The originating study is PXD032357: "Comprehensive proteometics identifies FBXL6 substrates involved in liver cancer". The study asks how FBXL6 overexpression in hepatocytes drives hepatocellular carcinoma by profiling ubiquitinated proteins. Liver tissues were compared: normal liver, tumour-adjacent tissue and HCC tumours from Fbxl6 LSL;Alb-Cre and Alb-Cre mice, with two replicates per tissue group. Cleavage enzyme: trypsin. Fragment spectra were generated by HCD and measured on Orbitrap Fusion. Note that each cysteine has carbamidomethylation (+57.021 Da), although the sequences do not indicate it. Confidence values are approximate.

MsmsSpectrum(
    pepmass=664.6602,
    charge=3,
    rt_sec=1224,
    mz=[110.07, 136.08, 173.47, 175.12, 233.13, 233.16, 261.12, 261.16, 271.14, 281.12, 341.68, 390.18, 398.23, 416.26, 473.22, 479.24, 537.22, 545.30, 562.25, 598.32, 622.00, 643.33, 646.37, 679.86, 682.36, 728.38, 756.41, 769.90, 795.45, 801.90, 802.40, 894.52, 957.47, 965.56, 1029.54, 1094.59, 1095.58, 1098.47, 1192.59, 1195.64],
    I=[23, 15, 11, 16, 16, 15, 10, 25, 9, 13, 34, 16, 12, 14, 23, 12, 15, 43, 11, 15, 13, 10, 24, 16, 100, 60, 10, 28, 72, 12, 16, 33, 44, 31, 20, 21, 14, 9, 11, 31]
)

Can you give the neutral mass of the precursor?
That works out to 1990.959 Da: (m/z − 1.00728) × 3.

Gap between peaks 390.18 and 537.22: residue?
Spacing 147.04 -> methionine (M) with oxidation, residue mass 147.04.

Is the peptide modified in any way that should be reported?
Yes. Modification(s): oxidation on M1, a diglycine remnant of ubiquitin on K2 and oxidation on M3.

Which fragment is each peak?
  175.12 y1
  416.26 y3
  545.30 y4
  682.36 y5
  341.68 y5(2+)
  795.45 y6
  398.23 y6(2+)
  894.52 y7
  965.56 y8
  1094.59 y9
  1195.64 y10
  598.32 y10(2+)
  679.86 y11(2+)
  728.38 y12(2+)
  801.90 y13(2+)
  390.18 b2
  537.22 b3
  1098.47 b8
  769.90 y13-CH4SO(2+)
  473.22 b3-CH4SO
  643.33 prec-CH4SO(3+)
  233.13 internal PY-CO
  261.12 internal PY
  562.25 internal PYTEA
  110.07 H immonium
  136.08 Y immonium
  802.40 y13(2+) 13C

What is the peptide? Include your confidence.
M[Oxidation]K[GG]M[Oxidation]PYTEAVIHEIQR
Match confidence: firm, 99%
Alternative assignments: -

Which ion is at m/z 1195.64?
It is y10 at m/z 1195.64: the last 10 residues (TEAVIHEIQR), charge 1+.

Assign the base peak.
m/z 682.36 is due to y5, that is, the last 5 residues (HEIQR), charge 1+.

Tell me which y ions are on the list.
y1, y3, y4, y5, y6, y7, y8, y9, y10, y11, y12 and y13.